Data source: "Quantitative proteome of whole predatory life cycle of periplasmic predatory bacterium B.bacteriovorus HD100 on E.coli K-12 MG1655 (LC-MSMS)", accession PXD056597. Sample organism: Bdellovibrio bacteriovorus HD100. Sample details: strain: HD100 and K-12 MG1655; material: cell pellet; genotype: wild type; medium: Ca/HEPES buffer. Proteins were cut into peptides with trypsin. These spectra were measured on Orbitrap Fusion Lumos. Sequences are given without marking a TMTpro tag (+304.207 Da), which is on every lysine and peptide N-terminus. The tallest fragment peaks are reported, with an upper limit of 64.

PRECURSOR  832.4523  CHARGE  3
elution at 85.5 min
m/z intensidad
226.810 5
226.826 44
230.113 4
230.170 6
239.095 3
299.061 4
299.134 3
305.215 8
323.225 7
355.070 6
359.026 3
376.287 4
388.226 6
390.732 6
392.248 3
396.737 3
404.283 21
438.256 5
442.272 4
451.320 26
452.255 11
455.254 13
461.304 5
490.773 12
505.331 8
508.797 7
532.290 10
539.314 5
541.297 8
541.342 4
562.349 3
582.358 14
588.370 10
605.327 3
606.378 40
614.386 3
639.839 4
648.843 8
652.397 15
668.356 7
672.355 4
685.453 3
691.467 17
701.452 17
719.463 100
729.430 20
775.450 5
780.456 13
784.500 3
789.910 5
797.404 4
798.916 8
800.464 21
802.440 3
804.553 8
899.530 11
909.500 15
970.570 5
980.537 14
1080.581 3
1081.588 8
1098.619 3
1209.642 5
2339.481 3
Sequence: SFIQEATQSTQAVAFMK [high]
Modifications: only the fixed ones
Formula: C99[13C]14H181N23[15N]4O33S
Bond coverage: 15 of 16
Organism: Bdellovibrio bacteriovorus
Neutral mass: 2494.335 Da
Fragment annotation:
ion	m/z
y1	451.320
y4	800.464
y3	729.430
b3	652.397
b5	909.500
y2	582.358
b6	980.537
b4	780.456
y5	899.530
b7	1081.588
tag ion	305.215
b8	1209.642
b2	539.314
y6	970.570
b1	392.248
y7	1098.619